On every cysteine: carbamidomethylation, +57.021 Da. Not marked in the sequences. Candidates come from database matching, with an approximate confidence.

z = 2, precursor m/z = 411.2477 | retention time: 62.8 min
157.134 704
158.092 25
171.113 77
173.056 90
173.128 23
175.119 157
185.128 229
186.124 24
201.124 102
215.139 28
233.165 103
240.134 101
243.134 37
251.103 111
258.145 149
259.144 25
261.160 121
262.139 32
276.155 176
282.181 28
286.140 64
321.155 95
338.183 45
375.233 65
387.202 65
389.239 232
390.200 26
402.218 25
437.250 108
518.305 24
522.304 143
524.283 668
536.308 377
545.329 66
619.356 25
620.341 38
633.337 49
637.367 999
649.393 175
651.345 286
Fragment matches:
- y5, 637.367
- a2, 157.134
- y4, 524.283
- b2, 185.128
- y1, 175.119
- y3, 437.250
- int IS, 201.124
- y2-NH3, 321.155
- y2, 338.183
- y5-NH3, 620.341
- y1-NH3, 158.092
- y5-H2O, 619.356
- int IS-CO, 173.128
Matches: {"AIISVYR": "98%"}
Formula: C38H64N10O10
Error: +0.2 ppm
Share of listed intensity explained: 54%
Backbone bonds with an ion: 5 of 6
Taxon: Aquifex aeolicus
Measured neutral mass: 820.481 Da

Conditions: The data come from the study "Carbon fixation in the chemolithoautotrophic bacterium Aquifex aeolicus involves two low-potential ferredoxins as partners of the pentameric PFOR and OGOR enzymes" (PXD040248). The material is from Aquifex aeolicus. Peptides were produced with trypsin as the protease. The spectra come from Q Exactive, and fragmentation was by HCD.